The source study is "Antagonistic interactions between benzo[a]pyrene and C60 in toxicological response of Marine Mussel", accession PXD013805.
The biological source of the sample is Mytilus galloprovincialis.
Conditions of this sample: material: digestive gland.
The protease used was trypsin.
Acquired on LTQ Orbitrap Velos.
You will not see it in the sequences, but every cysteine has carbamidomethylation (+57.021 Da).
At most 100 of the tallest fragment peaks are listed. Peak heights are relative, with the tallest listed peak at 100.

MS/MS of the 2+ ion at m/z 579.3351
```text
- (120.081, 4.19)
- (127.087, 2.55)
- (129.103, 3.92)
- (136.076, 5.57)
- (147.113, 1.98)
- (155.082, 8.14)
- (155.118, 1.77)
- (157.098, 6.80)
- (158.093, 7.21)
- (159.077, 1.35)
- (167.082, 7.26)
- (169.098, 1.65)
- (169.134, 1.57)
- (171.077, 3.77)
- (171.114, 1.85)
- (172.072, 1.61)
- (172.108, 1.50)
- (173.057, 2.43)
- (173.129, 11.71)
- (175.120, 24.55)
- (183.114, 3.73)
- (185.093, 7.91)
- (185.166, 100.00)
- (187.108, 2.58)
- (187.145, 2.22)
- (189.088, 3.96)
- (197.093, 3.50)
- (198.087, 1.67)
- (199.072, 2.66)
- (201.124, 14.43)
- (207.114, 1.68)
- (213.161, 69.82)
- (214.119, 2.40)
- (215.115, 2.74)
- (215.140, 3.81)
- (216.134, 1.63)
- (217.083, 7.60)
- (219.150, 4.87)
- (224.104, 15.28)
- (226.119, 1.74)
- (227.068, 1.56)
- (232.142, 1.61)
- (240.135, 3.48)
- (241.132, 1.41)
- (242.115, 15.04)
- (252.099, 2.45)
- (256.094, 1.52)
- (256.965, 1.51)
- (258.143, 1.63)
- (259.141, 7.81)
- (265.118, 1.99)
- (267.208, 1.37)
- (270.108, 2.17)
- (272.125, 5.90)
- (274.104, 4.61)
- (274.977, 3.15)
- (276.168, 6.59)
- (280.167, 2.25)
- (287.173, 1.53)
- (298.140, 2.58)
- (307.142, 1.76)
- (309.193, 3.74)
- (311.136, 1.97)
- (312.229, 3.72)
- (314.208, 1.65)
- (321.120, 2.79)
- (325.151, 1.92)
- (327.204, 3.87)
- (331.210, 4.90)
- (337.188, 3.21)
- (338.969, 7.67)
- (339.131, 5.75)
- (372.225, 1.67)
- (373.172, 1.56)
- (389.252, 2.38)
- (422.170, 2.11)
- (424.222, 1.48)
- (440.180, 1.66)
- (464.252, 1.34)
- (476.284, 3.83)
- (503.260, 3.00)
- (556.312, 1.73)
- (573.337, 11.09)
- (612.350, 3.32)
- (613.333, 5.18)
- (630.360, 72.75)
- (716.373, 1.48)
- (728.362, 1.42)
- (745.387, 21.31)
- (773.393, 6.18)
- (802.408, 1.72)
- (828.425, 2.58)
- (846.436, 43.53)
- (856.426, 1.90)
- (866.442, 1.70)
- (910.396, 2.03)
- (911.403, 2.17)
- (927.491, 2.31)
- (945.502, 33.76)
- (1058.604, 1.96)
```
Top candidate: VLVTDGPSITR
Reliability: 0.99
Modifications: none
Chemical formula: C50H88N14O17
Monoisotopic mass: 1156.6452 Da
Error: +9.0 ppm
Intensity explained: 79%
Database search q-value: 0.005
Protein match: Uncharacterized protein (MGAL_10B087221, A0A8B6CZF3)
Position in protein: 137-147
Taxon: Mytilus galloprovincialis
Interpreted peaks: [(127.09, "internal GP-CO"), (155.08, "internal GP"), (157.10, "internal PS-CO"), (158.09, "y1-NH3"), (167.08, "internal PS-H2O"), (173.06, "internal DG"), (173.13, "internal VT-CO"), (175.12, "y1"), (183.11, "internal VT-H2O"), (185.09, "internal PS"), (185.17, "a2"), (187.15, "internal IT-CO"), (189.09, "internal TD-CO"), (199.07, "internal TD-H2O"), (201.12, "internal VT"), (213.16, "b2"), (215.14, "internal IT"), (217.08, "internal TD"), (224.10, "internal GPS-H2O"), (242.12, "internal GPS"), (256.09, "internal TDG-H2O"), (259.14, "y2-NH3"), (270.11, "internal DGP"), (274.10, "internal TDG"), (276.17, "y2"), (287.17, "y5²⁺"), (312.23, "b3"), (314.21, "internal LVT"), (372.23, "y3-NH3"), (373.17, "internal VTDG"), (389.25, "y3"), (464.25, "y9-H2O²⁺"), (476.28, "y4"), (556.31, "y5-NH3"), (573.34, "y5"), (612.35, "y6-H2O"), (613.33, "y6-NH3"), (630.36, "y6"), (728.36, "y7-NH3"), (745.39, "y7"), (828.43, "y8-H2O"), (846.44, "y8"), (927.49, "y9-H2O"), (945.50, "y9")]